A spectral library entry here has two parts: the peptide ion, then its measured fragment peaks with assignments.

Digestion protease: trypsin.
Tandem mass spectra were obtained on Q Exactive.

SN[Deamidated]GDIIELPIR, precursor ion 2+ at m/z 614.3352
86.097:999 immonium L/I,101.071:43,110.072:62
120.081:338,129.102:122,136.076:213
147.113:73,157.061:47,173.056:42 internal N[Deamidated]G
175.119:187 y1,183.149:49,185.165:431
199.181:56,201.123:70 internal DI-CO,203.066:68 b2
207.113:226,213.160:106,215.139:50 internal IE-CO
219.149:46,229.119:47 internal DI,235.108:220
242.077:45 b3-H2O,243.134:59 internal IE,258.145:51
263.103:59,276.156:51,288.083:216 internal N[Deamidated]GD
346.141:43,357.104:185 b4-H2O,368.229:175 y3-NH3
373.173:43,375.115:224 b4,385.256:246 y3
442.196:43,443.177:58,460.204:174 a5
461.168:49,470.188:70 b5-H2O,488.200:47 b5
490.287:107,498.341:459 y4,502.335:90
604.780:48,617.365:80,627.383:668 y5
740.468:967 y6,746.424:110,752.382:95
853.552:365 y7,861.483:119,867.415:85
892.495:79,893.492:281,968.581:195 y8
980.406:91,992.562:156,997.431:81
1014.478:210,1025.600:168 y9,1052.472:49
1098.480:103,1182.549:56,1209.555:54
1226.576:121
ID confidence: 98%

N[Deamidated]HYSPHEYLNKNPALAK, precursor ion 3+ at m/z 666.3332
147.113:211 y1,158.093:80,169.098:104 internal PA
173.129:58,175.119:164,185.129:47 internal AL
200.140:54 y2-H2O,201.124:60 y2-NH3,208.072:37
218.150:234 y2,225.098:194 a2,235.083:112 b2-H2O
235.108:38,235.119:93 internal PH,236.067:161 b2-NH3
245.125:85,253.094:999 b2,282.181:75 internal PAL
318.182:80,331.115:67,331.235:117 y3
332.157:169,338.183:69,341.219:65
353.218:68 internal PALA,355.071:72,359.028:443
360.148:38 b6-H2O^2+,364.162:46 internal PHE,398.146:53 b3-H2O
416.156:329 b3,429.090:51,479.225:182
485.180:87 b4-H2O,499.325:325 y5,501.209:69
503.190:140 b4,515.207:75 b8^2+,595.359:38
600.241:48 b5,603.288:39,613.367:117 y6
614.257:69,622.270:38,631.319:96
648.347:214,649.332:258,709.305:169 a6
737.302:377 b6,799.432:44,807.347:76
848.330:98 b7-H2O,855.508:198 y8,866.338:473 b7
872.957:63 y15^2+,920.434:86,968.589:159 y9
1029.407:60 b8,1119.529:48,1131.649:120 y10
1260.686:112 y11,1397.754:156 y12,1494.815:153 y13
1638.779:49
ID confidence: 98%

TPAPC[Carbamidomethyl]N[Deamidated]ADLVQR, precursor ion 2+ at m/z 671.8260
110.072:21,112.051:17,112.087:36 immonium R-NH3
115.087:34,120.081:39,129.103:58
130.086:20,133.043:22 immonium C(cam),136.062:14
136.076:68,141.102:81 internal PA-CO,147.113:31
158.092:15 y1-NH3,169.097:64 internal PA,171.113:117 a2
173.129:31,175.119:109 y1,199.108:186 b2
200.001:50,201.124:57,207.113:27
212.140:26,230.096:46 internal PC[Carbamidomethyl]-CO,249.124:36
252.135:44 b3-H2O,255.145:466,258.091:49 internal PC[Carbamidomethyl]
260.197:15,270.145:162 b3,272.172:121
288.156:100,303.178:19 y2,355.235:17
368.230:30,373.118:34 internal PC[Carbamidomethyl]N[Deamidated],373.246:17
383.230:63,385.257:16,402.247:30 y3
412.189:23,421.186:18,423.262:15
455.262:16,472.289:27,515.331:165 y4
628.378:283,630.361:61 y5,637.366:17
642.391:18,654.394:79,655.377:53
701.396:209 y6,724.275:57,815.437:21
816.421:266 y7,822.375:48,940.353:122
976.454:229 y8,1011.384:74,1072.519:53
1073.508:999 y9,1108.442:30,1143.556:16
1144.546:203 y10
ID confidence: 99%